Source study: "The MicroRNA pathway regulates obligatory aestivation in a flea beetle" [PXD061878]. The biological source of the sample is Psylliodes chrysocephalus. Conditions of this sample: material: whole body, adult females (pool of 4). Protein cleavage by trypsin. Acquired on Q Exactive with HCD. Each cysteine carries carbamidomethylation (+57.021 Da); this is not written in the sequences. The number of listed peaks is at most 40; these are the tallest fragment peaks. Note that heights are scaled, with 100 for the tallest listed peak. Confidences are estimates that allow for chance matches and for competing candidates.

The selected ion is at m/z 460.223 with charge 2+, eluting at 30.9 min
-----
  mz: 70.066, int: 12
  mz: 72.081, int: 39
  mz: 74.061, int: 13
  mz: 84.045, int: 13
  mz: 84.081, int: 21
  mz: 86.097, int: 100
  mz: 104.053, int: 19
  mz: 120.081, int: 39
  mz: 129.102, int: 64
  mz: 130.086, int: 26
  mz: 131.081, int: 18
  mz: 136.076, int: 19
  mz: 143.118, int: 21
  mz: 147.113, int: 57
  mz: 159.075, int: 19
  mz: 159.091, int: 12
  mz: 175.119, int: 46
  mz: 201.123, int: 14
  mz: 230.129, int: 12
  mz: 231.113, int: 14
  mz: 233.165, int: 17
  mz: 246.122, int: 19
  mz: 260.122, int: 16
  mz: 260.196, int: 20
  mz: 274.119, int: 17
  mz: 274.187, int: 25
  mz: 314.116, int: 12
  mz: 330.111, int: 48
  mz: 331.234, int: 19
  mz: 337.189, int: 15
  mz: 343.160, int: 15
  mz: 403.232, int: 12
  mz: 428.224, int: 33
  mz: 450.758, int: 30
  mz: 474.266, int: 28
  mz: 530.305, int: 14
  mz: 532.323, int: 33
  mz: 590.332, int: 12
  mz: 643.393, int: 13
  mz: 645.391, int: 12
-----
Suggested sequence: (pyro)-QAM(ox)MQALK
How sure: 98%
Alternative assignments: n/a
Share of listed intensity explained: 44%
Backbone bonds with an ion: 4 of 7
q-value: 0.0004
Taxon: Psylliodes chrysocephalus
Measured neutral mass: 918.431 Da
Peak annotations:
-----
  mz: 70.066, int: 12 ?
  mz: 72.081, int: 39 ?
  mz: 74.061, int: 13 ?
  mz: 84.045, int: 13 a1
  mz: 84.081, int: 21 K-NH3 immonium
  mz: 86.097, int: 100 L/I immonium
  mz: 104.053, int: 19 M immonium
  mz: 120.081, int: 39 ?
  mz: 129.102, int: 64 y1-H2O
  mz: 130.086, int: 26 y1-NH3
  mz: 131.081, int: 18 ?
  mz: 136.076, int: 19 ?
  mz: 143.118, int: 21 ?
  mz: 147.113, int: 57 y1
  mz: 159.075, int: 19 ?
  mz: 159.091, int: 12 ?
  mz: 175.119, int: 46 ?
  mz: 201.123, int: 14 ?
  mz: 230.129, int: 12 ?
  mz: 231.113, int: 14 ?
  mz: 233.165, int: 17 ?
  mz: 246.122, int: 19 ?
  mz: 260.122, int: 16 ?
  mz: 260.196, int: 20 y2
  mz: 274.119, int: 17 ?
  mz: 274.187, int: 25 ?
  mz: 314.116, int: 12 ?
  mz: 330.111, int: 48 b3
  mz: 331.234, int: 19 y3
  mz: 337.189, int: 15 ?
  mz: 343.160, int: 15 ?
  mz: 403.232, int: 12 ?
  mz: 428.224, int: 33 p-CH4SO²⁺
  mz: 450.758, int: 30 ?
  mz: 474.266, int: 28 ?
  mz: 530.305, int: 14 ?
  mz: 532.323, int: 33 ?
  mz: 590.332, int: 12 y5
  mz: 643.393, int: 13 ?
  mz: 645.391, int: 12 ?
-----